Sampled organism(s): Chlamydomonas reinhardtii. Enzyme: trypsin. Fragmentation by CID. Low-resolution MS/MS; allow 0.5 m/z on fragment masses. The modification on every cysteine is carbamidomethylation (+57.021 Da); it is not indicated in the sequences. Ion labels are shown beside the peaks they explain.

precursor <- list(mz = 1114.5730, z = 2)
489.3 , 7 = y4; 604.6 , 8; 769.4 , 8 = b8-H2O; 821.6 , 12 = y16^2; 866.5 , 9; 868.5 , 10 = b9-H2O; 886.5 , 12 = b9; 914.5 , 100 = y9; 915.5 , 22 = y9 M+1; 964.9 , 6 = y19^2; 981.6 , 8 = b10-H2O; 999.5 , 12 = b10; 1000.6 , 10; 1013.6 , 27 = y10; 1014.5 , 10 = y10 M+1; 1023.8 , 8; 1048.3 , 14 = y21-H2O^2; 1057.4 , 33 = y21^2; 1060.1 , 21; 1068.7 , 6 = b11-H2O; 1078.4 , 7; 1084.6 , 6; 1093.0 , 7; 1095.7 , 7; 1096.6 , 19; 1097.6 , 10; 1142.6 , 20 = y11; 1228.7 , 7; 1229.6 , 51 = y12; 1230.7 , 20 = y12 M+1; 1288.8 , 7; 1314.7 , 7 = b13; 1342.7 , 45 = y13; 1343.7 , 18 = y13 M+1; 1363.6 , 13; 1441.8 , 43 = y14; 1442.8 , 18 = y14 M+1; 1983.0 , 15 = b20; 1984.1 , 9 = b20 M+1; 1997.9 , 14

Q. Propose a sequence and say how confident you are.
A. DIATADSIVLSEVPAAADKDAR
Confidence: very high, 99%

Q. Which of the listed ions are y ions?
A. y4, y9, y10, y11, y12, y13, y14, y16, y19 and y21.

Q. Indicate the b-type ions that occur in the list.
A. b9, b10, b13 and b20.